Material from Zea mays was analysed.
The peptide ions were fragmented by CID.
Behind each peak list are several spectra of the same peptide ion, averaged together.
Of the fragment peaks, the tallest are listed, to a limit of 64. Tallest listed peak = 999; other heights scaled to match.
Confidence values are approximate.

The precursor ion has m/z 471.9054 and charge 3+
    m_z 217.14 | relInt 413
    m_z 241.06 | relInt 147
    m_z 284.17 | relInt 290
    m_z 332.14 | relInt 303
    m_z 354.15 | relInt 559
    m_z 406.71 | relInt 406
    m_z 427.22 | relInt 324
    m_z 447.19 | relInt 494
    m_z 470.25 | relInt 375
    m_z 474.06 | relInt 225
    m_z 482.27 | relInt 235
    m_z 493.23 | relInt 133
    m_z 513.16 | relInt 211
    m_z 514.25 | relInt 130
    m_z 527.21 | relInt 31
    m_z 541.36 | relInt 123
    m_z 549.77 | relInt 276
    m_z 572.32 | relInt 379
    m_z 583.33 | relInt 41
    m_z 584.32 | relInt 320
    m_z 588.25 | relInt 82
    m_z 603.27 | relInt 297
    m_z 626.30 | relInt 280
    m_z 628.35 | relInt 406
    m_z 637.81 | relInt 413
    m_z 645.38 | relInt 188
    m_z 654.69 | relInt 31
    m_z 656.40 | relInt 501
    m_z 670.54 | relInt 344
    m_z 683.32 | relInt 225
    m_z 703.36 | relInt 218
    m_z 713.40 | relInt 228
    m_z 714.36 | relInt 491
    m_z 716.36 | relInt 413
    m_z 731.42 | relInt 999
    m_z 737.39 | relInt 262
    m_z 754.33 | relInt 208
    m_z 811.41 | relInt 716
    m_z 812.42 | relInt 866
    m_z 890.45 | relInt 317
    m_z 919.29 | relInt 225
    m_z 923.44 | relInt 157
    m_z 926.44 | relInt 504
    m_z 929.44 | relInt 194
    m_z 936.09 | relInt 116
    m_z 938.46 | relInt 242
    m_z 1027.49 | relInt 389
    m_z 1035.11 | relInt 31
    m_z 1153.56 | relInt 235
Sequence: MLAATDPMLWHK (prob. 99%)
Modifications: none; Formula: C64H100N16O16S2; Calculated mass: 1412.6945 Da; Intensity explained: 26%; Bond coverage: 8 of 11
Assignments:
217.14  a2
284.17  y2
470.25  y3
514.25  y8^2
549.77  y9^2
583.33  y4
603.27  b6
714.36  y5
811.41  y6
926.44  y7
1027.49  y8